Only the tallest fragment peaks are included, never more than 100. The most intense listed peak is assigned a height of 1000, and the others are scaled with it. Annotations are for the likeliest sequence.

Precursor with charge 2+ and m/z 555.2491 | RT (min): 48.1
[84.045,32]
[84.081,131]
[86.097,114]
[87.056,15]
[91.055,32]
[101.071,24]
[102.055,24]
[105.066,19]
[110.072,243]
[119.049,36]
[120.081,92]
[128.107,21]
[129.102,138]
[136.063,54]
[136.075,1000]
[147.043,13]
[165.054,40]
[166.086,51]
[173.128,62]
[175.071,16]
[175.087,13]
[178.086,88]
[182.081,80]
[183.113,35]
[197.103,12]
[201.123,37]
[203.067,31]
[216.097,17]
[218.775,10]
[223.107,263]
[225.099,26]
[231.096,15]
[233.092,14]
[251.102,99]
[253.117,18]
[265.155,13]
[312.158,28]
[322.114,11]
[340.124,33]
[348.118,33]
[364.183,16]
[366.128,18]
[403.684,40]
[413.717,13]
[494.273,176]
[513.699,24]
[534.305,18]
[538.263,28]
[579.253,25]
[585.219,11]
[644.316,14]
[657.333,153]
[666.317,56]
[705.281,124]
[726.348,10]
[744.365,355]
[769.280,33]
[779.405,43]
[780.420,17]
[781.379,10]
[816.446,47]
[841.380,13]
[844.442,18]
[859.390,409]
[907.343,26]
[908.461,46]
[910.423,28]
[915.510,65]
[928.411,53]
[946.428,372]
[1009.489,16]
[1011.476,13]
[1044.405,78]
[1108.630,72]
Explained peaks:
182.081 → y1
494.273 → y4
657.333 → y5
744.365 → y6
859.390 → y7
946.428 → y8
251.102 → b2
366.128 → b3
928.411 → b8
726.348 → y6-H2O
841.380 → y7-H2O
233.092 → b2-H2O
348.118 → b3-H2O
223.107 → a2
175.071 → internal-SD-CO
203.067 → internal-SD
136.075 → immonium Y
Putative IDs:
* YSDSYGRVY: very high, 99%
Formula: C50H68N12O17
Monoisotopic mass: 1108.4825 Da

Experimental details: Material from Homo sapiens was analysed. Sample details: extract: MHC class I immunoprecipitated peptides. No enzymatic digestion preceded the measurement of these peptides. MS instrument: orbitrap.